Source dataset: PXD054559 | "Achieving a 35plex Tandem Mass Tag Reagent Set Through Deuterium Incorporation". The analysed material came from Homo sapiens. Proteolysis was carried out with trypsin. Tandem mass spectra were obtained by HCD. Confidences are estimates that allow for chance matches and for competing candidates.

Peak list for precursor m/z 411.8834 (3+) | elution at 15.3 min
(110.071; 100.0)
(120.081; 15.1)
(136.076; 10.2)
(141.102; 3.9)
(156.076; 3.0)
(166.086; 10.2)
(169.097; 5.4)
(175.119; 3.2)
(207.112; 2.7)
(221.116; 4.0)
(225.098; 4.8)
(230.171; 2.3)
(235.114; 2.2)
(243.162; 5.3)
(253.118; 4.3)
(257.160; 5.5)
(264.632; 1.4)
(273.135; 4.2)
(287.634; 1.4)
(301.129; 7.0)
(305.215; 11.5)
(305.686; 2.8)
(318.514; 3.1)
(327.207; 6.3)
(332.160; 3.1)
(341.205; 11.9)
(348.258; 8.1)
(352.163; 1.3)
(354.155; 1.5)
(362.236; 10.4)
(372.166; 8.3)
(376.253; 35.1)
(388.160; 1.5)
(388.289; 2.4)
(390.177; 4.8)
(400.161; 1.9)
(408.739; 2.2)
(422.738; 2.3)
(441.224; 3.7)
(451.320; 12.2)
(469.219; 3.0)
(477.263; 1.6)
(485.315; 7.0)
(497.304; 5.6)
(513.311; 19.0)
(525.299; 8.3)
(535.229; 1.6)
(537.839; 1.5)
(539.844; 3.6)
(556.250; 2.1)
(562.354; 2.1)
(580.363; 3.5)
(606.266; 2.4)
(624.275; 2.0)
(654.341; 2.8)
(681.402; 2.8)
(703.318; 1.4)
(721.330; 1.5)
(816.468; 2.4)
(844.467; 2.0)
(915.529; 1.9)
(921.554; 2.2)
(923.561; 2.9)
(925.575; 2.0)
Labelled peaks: 110.071 [Imm-H], 120.081 [Imm-F], 136.076 [Imm-Y], 141.102 [int PA-CO], 166.086 [y(1)], 169.097 [int PA], 225.098 [int HS], 253.118 [y(2)], 257.160 [b(2) 2+], 273.135 [int YH-CO], 301.129 [int YH], 305.215 [intact tag], 305.686 [b(3) 2+], 332.160 [int PAY], 341.205 [b(4) 2+], 348.258 [a(1)], 352.163 [y(6)-H2O 2+], 372.166 [y(3)-H2O], 376.253 [b(1)], 388.160 [int YHS], 390.177 [y(3)], 422.738 [b(5) 2+], 469.219 [int HPAY], 485.315 [a(2)], 513.311 [b(2)], 535.229 [y(4)-H2O], 556.250 [int PAYHS], 606.266 [y(5)-H2O], 624.275 [y(5)], 681.402 [b(4)], 703.318 [y(6)-H2O], 721.330 [y(6)], 816.468 [a(5)], 844.467 [b(5)]
Match: [+304.2071]-AHPAYHSF (secure)
Chemical formula: C52[13C]7H81N13[15N]2O14; Explained intensity: 74%; Bond coverage: 7 of 7; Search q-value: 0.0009; Species: Homo sapiens; Precursor neutral mass: 1232.628 Da; Specificity: one end was not made by the enzyme